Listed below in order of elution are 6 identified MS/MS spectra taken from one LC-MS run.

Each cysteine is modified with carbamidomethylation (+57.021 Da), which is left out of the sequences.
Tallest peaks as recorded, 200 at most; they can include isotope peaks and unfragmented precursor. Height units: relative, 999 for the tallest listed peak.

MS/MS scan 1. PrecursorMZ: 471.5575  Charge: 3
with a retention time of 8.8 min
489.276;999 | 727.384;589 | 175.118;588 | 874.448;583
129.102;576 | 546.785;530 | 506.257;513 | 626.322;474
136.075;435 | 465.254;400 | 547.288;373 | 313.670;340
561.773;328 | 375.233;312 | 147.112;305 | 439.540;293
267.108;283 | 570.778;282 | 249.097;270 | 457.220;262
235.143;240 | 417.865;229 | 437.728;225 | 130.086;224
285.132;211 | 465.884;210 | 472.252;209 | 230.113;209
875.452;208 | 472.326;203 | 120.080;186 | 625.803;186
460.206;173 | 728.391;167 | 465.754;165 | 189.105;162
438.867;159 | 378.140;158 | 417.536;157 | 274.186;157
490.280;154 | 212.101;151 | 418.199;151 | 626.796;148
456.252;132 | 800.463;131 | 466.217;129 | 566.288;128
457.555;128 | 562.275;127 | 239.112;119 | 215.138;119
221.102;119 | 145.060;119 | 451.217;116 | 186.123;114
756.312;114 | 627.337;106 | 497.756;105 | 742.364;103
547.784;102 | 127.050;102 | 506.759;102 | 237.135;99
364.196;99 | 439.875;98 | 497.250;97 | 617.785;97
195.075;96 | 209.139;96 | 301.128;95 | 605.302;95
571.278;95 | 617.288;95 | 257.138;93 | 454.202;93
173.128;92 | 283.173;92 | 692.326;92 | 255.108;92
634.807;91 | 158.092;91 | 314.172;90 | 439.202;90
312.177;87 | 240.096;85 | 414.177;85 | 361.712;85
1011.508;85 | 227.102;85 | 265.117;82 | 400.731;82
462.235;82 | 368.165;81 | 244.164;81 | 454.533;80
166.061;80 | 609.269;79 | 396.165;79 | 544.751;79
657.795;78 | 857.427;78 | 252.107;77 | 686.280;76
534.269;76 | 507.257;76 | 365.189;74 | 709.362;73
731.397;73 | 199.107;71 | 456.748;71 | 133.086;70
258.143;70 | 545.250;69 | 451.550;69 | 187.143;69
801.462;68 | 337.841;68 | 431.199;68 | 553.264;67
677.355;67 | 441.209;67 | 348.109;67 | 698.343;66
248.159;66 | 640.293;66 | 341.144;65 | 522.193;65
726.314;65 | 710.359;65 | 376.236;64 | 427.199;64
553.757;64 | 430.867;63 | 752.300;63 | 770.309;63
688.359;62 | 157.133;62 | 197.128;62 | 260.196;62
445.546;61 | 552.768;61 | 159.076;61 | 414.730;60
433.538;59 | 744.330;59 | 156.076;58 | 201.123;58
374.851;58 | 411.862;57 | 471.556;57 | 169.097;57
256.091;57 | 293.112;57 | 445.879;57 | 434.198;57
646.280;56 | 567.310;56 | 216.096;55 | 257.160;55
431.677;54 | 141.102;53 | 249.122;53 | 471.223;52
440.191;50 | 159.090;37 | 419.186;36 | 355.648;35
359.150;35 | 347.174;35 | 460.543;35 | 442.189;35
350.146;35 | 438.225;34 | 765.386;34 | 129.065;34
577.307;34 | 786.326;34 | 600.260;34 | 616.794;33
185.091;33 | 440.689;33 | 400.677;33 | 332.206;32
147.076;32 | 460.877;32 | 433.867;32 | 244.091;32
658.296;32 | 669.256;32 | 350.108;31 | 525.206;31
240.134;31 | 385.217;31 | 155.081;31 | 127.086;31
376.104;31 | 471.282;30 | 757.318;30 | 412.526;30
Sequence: [+43.0058]-TQEHFTHNTVR [very high]
PTMs: carbamylation on the N-terminus | Calculated monoisotopic mass: 1411.6593 Da | Precursor error: -6.1 ppm | Matched intensity: 35% | Species: Homo sapiens | Precursor neutral mass: 1411.651 Da
Peak annotations: {"120.080": "imm F", "145.060": "b1", "158.092": "y1-NH3", "175.118": "y1", "255.108": "b2-H2O", "256.091": "b2-NH3", "257.160": "y2-NH3", "274.186": "y2", "313.670": "y5^2", "314.172": "y5^2 13C", "337.841": "y8^3", "364.196": "y6^2", "375.233": "y3", "376.236": "y3 13C", "396.165": "EHF-H2O internal", "414.177": "EHF internal", "437.728": "y7^2", "438.225": "y7^2 13C", "454.202": "THNT internal", "465.884": "precursor-NH3^3", "466.217": "precursor-NH3^3 13C", "471.556": "precursor^3", "489.276": "y4", "490.280": "y4 13C", "497.250": "y8-H2O^2", "497.756": "y8-H2O^2 13C", "506.257": "y8^2", "506.759": "y8^2 13C", "507.257": "y8^2 13C2", "522.193": "b4-NH3", "561.773": "y9-H2O^2", "562.275": "y9-H2O^2 13C", "570.778": "y9^2", "571.278": "y9^2 13C", "625.803": "y10-H2O^2", "634.807": "y10^2", "658.296": "a5", "669.256": "b5-NH3", "686.280": "b5", "727.384": "y6", "728.391": "y6 13C", "770.309": "b6-NH3", "857.427": "y7-NH3", "874.448": "y7", "875.452": "y7 13C", "1011.508": "y8"}

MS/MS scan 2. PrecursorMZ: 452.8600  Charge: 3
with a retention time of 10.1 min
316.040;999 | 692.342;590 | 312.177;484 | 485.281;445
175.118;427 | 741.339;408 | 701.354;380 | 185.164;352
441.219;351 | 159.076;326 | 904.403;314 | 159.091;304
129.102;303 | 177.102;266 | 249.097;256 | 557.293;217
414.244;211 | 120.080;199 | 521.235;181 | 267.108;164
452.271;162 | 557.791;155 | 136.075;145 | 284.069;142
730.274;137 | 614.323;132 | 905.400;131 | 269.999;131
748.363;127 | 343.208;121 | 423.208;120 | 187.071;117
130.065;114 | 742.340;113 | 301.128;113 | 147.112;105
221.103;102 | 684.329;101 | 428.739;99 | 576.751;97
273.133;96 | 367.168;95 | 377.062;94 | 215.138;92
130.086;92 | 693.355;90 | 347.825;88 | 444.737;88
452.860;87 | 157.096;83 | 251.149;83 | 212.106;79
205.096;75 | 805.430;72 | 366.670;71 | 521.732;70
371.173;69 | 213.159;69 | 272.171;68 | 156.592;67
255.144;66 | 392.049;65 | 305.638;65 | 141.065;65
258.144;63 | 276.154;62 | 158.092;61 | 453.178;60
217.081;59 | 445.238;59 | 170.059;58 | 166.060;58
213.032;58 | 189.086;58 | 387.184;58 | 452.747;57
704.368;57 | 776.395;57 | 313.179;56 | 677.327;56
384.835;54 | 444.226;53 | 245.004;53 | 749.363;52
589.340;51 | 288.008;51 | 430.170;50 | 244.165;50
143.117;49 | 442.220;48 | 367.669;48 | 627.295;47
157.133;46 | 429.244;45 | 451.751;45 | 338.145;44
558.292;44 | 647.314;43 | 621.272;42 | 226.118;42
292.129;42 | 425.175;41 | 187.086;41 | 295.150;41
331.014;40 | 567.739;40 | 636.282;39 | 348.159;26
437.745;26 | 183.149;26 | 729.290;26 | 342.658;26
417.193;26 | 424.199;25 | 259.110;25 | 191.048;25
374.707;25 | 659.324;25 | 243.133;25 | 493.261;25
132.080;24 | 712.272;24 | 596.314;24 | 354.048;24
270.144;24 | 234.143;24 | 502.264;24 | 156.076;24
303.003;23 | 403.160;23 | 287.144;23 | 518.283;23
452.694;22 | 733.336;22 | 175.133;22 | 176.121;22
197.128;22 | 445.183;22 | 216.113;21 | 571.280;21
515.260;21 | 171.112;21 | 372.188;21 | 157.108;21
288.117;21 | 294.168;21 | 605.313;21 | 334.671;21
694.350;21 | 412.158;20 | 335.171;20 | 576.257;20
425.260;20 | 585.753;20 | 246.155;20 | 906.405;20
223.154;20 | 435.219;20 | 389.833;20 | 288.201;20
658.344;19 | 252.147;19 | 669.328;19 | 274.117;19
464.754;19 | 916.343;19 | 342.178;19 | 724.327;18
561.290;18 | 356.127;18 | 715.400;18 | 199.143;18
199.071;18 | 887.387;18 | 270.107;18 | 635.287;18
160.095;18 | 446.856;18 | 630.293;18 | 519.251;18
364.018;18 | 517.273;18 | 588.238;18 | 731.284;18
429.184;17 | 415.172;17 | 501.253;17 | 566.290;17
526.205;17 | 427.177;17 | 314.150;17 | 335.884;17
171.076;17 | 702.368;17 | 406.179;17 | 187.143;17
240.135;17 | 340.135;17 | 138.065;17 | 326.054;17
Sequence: DAQ[+0.9840]HYGGWEHR [very high]
PTMs: deamidation on Q3 | Calculated monoisotopic mass: 1355.5643 Da | Precursor error: -4.5 ppm | Matched intensity: 32% | Species: Homo sapiens | Precursor neutral mass: 1355.558 Da
Peak annotations: {"136.075": "imm Y", "156.592": "y2^2", "157.108": "y1-H2O", "158.092": "y1-NH3", "159.076": "a2", "159.091": "imm W", "160.095": "imm W 13C", "175.118": "y1", "176.121": "y1 13C", "187.071": "b2", "212.106": "y3-H2O^2", "288.117": "a3", "294.168": "y2-H2O", "295.150": "y2-NH3", "301.128": "GGW internal", "305.638": "y4-NH3^2", "312.177": "y2", "313.179": "y2 13C", "314.150": "y4^2", "338.145": "AQ[+0.9840]H internal", "342.658": "y5^2", "347.825": "y8^3", "348.159": "y8^3 13C", "371.173": "y6^2", "415.172": "HYGG internal", "423.208": "y3-H2O", "430.170": "Q[+0.9840]HY internal", "441.219": "y3", "442.220": "y3 13C", "446.856": "precursor-H2O^3", "452.860": "precursor^3", "521.235": "y8^2", "521.732": "y8^2 13C", "576.751": "y9-H2O^2", "585.753": "y9^2", "621.272": "y10^2", "627.295": "y4", "712.272": "b7-H2O", "730.274": "b7", "741.339": "y6", "742.340": "y6 13C", "904.403": "y7", "905.400": "y7 13C", "906.405": "y7 13C2"}

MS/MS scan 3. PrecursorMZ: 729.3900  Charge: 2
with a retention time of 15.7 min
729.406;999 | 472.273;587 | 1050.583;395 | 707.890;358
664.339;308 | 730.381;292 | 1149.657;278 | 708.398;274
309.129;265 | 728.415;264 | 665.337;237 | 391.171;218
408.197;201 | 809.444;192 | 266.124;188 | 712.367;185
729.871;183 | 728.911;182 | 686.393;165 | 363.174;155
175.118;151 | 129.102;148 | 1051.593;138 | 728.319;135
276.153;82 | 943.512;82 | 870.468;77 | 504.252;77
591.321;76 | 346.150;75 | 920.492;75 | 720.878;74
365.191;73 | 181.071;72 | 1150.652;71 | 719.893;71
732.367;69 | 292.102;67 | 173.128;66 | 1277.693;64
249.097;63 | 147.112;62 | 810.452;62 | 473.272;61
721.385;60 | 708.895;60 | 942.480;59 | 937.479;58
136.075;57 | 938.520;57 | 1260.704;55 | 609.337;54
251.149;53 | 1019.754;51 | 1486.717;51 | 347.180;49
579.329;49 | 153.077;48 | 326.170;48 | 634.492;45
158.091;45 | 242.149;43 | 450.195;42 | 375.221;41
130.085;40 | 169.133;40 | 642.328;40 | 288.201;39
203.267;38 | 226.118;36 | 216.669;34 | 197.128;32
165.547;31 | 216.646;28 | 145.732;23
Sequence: [+43.0058]-HQVIQTVHPVEK [very high]
PTMs: carbamylation on the N-terminus | Calculated monoisotopic mass: 1456.7787 Da | Precursor error: -9.1 ppm | Matched intensity: 37% | Species: Homo sapiens | Precursor neutral mass: 1456.765 Da
Peak annotations: {"129.102": "y1-H2O", "130.085": "y1-NH3", "147.112": "y1", "153.077": "a1", "169.133": "PV-CO internal", "181.071": "b1", "197.128": "PV internal", "242.149": "IQ internal", "276.153": "y2", "292.102": "b2-NH3", "309.129": "b2", "326.170": "PVE internal", "375.221": "y3", "391.171": "b3-NH3", "408.197": "b3", "472.273": "y4", "504.252": "b4-NH3", "591.321": "y5-H2O", "609.337": "y5", "720.878": "precursor-NH3^2", "721.385": "precursor-NH3^2 13C", "809.444": "y7", "810.452": "y7 13C", "1050.583": "y9", "1051.593": "y9 13C", "1149.657": "y10", "1150.652": "y10 13C"}

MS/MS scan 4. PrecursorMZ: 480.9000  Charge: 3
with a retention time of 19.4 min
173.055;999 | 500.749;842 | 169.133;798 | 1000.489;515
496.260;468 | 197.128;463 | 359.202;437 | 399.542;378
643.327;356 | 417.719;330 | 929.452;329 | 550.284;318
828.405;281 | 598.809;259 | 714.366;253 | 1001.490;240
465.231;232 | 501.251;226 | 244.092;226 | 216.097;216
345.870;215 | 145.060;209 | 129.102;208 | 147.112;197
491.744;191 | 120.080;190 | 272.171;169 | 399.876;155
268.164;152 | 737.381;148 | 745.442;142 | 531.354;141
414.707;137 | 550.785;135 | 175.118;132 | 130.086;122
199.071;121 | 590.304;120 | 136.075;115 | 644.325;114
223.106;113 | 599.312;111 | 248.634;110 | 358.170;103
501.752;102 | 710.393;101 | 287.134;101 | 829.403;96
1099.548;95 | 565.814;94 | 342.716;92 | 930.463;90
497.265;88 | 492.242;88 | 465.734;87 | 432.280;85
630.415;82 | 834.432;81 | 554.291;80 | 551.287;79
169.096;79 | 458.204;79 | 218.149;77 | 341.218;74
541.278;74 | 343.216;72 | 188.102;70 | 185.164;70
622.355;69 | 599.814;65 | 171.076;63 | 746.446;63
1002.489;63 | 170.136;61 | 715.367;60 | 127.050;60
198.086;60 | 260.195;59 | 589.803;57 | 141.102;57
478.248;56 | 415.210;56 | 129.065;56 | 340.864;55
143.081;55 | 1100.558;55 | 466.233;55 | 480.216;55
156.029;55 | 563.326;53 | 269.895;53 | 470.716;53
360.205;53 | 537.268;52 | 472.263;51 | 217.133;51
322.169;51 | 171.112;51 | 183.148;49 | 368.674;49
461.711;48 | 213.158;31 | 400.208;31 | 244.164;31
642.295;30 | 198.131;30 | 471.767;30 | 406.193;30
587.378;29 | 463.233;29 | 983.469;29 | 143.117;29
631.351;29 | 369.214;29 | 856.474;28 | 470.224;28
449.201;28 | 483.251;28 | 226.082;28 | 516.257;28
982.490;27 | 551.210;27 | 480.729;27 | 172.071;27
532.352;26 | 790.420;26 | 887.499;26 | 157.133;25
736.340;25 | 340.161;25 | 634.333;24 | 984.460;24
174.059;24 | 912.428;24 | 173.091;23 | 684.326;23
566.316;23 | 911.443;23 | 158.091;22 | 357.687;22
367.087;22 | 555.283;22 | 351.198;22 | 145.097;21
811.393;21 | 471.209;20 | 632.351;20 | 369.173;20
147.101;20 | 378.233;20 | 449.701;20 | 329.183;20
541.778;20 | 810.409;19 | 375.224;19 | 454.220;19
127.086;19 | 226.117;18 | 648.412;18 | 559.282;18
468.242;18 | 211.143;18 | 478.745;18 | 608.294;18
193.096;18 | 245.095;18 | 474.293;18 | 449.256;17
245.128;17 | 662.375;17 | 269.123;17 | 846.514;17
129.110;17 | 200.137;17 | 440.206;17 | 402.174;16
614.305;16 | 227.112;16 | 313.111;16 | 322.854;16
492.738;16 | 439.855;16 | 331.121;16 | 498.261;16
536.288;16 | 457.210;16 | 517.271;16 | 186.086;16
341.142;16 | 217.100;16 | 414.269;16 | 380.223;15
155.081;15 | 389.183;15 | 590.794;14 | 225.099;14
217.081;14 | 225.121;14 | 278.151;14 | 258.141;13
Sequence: DGAPVATNAFHSPR with an M+1 precursor [high]
PTMs: none | Calculated monoisotopic mass: 1438.6953 Da | Matched intensity: 69% | Species: Homo sapiens | Precursor neutral mass: 1439.678 Da (M+1 peak)
Peak annotations: {"120.080": "imm F", "129.065": "GA internal", "141.102": "AP-CO internal", "143.117": "VA-CO internal", "145.060": "a2", "145.097": "AT-CO internal", "155.081": "AT-H2O internal", "158.091": "y1-NH3", "169.096": "AP internal", "169.133": "PV-CO internal", "170.136": "PV-CO internal 13C", "171.112": "VA internal", "173.055": "b2", "173.091": "AT internal", "174.059": "b2 13C", "175.118": "y1", "186.086": "NA internal", "197.128": "PV internal", "198.131": "PV internal 13C", "216.097": "a3", "217.100": "a3 13C", "225.099": "HS internal", "226.082": "b3-H2O", "226.117": "GAP internal", "244.092": "b3", "245.095": "b3 13C", "248.634": "y4^2", "268.164": "APV internal", "269.123": "ATN-H2O internal", "272.171": "y2", "287.134": "ATN internal", "322.169": "y5^2", "341.142": "b4", "357.687": "y6^2", "358.170": "ATNA internal", "359.202": "y3", "360.205": "y3 13C", "369.214": "PVAT internal", "399.542": "y11^3", "399.876": "y11^3 13C", "400.208": "y11^3 13C2", "406.193": "y7-NH3^2", "414.707": "y7^2", "415.210": "y7^2 13C", "465.231": "y8^2", "465.734": "y8^2 13C", "466.233": "y8^2 13C2", "478.248": "y4-H2O", "483.251": "PVATN internal", "491.744": "y9-H2O^2", "492.242": "y9-H2O^2 13C", "496.260": "y4", "497.265": "y4 13C", "500.749": "y9^2", "501.251": "y9^2 13C", "501.752": "y9^2 13C2", "541.278": "y10-H2O^2", "541.778": "y10-H2O^2 13C", "550.284": "y10^2", "550.785": "y10^2 13C", "551.287": "y10^2 13C2", "554.291": "PVATNA internal", "589.803": "y11-H2O^2", "590.304": "y11-H2O^2 13C", "598.809": "y11^2", "599.312": "y11^2 13C", "599.814": "y11^2 13C2", "634.333": "y12^2", "643.327": "y5", "644.325": "y5 13C", "714.366": "y6", "715.367": "y6 13C", "828.405": "y7", "829.403": "y7 13C", "911.443": "y8-H2O", "912.428": "y8-NH3", "929.452": "y8", "930.463": "y8 13C", "983.469": "y9-NH3", "1000.489": "y9", "1001.490": "y9 13C", "1002.489": "y9 13C2"}

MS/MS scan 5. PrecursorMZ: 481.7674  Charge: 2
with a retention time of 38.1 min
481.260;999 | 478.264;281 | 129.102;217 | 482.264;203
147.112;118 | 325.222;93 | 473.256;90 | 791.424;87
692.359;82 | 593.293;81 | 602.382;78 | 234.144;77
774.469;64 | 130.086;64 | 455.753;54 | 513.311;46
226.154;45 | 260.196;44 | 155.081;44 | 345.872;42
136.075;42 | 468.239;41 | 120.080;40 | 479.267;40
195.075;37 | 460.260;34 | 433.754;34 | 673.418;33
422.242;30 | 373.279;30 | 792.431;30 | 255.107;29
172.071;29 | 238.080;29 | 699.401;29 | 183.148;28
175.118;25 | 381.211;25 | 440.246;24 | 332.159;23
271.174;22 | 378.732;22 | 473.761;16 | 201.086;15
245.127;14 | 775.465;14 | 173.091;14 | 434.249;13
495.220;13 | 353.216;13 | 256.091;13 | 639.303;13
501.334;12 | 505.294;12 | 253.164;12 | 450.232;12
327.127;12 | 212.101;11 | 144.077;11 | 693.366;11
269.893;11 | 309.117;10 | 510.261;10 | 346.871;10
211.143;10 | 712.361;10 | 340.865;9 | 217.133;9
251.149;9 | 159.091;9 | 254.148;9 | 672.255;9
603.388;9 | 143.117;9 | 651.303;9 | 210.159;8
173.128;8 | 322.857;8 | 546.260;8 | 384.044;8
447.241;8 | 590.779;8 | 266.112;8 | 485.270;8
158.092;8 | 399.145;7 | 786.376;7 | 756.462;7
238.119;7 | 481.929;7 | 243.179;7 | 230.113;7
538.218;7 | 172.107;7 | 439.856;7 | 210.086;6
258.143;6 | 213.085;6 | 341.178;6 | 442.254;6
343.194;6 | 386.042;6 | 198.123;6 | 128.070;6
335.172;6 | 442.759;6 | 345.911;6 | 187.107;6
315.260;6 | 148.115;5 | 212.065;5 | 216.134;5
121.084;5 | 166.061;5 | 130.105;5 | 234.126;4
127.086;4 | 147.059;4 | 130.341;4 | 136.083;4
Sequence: [+43.0058]-KVVDPFSK [very high]
PTMs: carbamylation on the N-terminus | Calculated monoisotopic mass: 961.5233 Da | Precursor error: -3.1 ppm | Matched intensity: 35% | Species: Homo sapiens | Precursor neutral mass: 961.520 Da
Peak annotations: {"120.080": "imm F", "121.084": "imm F 13C", "129.102": "y1-H2O", "130.086": "y1-NH3", "130.105": "y1-H2O 13C", "147.112": "y1", "148.115": "y1 13C", "172.107": "b1", "213.085": "DP internal", "216.134": "y2-H2O", "217.133": "PF-CO internal", "234.144": "y2", "243.179": "a2", "245.127": "PF internal", "253.164": "b2-H2O", "254.148": "b2-NH3", "271.174": "b2", "332.159": "PFS internal", "353.216": "b3-NH3", "381.211": "y3", "468.239": "b4-NH3", "473.256": "precursor-NH3^2", "473.761": "precursor-NH3^2 13C", "478.264": "y4", "479.267": "y4 13C", "485.270": "b4", "593.293": "y5", "692.359": "y6", "693.366": "y6 13C", "712.361": "b6-NH3", "791.424": "y7", "792.431": "y7 13C"}

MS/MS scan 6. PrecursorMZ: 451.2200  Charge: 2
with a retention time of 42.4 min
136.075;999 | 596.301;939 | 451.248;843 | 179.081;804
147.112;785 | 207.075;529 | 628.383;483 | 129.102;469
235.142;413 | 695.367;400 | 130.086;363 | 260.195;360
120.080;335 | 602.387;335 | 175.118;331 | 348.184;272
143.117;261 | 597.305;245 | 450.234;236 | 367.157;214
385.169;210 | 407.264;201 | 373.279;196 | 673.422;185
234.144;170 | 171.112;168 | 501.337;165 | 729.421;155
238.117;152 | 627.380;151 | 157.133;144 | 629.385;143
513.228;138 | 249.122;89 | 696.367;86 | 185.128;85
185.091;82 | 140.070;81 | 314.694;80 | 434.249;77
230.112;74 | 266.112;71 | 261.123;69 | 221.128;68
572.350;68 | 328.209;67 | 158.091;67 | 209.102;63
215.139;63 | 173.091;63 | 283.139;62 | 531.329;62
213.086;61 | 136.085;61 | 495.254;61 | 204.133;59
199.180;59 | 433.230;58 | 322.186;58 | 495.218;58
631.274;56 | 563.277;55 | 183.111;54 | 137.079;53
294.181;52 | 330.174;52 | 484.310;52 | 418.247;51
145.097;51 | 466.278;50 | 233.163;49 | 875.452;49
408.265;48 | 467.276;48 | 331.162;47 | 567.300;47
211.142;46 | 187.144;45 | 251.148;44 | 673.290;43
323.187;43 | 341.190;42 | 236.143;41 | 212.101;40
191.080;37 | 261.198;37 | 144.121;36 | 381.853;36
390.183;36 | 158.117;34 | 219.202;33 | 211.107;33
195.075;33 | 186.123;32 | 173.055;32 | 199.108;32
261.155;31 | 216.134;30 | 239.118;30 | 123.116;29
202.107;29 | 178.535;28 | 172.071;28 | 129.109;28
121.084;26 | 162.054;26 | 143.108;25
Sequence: [+43.0058]-YVTFNSK [very high]
PTMs: carbamylation on the N-terminus | Calculated monoisotopic mass: 900.4341 Da | Precursor error: -9.6 ppm | Matched intensity: 44% | Species: Homo sapiens | Precursor neutral mass: 900.425 Da
Peak annotations: {"120.080": "imm F", "121.084": "imm F 13C", "129.102": "y1-H2O", "130.086": "y1-NH3", "136.075": "imm Y", "137.079": "imm Y 13C", "147.112": "y1", "179.081": "a1", "207.075": "b1", "216.134": "y2-H2O", "221.128": "TF-CO internal", "234.144": "y2", "249.122": "TF internal", "330.174": "y3-H2O", "331.162": "y3-NH3", "348.184": "y3", "495.254": "y4", "596.301": "y5", "597.305": "y5 13C", "695.367": "y6", "696.367": "y6 13C"}

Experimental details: Taxon: Homo sapiens. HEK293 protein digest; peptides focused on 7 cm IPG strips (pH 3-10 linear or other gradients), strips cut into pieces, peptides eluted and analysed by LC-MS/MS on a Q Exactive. Digestion: trypsin. Fragmented using HCD.